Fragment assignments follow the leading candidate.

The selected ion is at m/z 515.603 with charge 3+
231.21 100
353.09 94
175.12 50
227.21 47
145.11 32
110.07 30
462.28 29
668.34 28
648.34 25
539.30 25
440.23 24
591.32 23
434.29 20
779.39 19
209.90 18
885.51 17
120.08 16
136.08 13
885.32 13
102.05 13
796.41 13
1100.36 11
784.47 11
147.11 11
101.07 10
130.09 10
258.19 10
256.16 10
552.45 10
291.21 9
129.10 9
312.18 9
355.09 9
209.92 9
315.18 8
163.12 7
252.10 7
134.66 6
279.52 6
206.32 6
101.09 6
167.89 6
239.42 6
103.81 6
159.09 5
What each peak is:
| m/z | ion |
|---|---|
| 175.12 | y1 |
| 312.18 | y2 |
| 440.23 | y3 |
| 539.30 | y4 |
| 668.34 | y5 |
| 796.41 | y6 |
| 258.19 | b1 |
| 462.28 | b3 |
| 591.32 | b4 |
| 648.34 | b5 |
| 779.39 | y6-NH3 |
| 434.29 | a3 |
| 101.07 | imm Q |
| 102.05 | imm E |
| 110.07 | imm H |
| 120.08 | imm F |
| 145.11 | cleaved tag |
Match: (itraq4)-LGFEGTQEVQHR
Probability correct: 0.99
Elemental formula: C64[13C]3H105N20[15N]O21 | Explained intensity: 44% | Bond coverage: 10 of 11 | Neutral mass: 1543.787 Da

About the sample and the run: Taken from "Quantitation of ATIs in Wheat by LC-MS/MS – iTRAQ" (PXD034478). Species in the dataset: Triticum aestivum and Triticum turgidum subsp. durum. Recorded for this sample: material: wholemeal flour (grain); extract: total extractable protein (50% 1-propanol, Tris-HCl, DTT), tryptic peptides; itraq mix: control cultivar (114, 116) and ATI-silenced line (115, 117). The proteins were cleaved with trypsin. The instrument used was Q Exactive HF.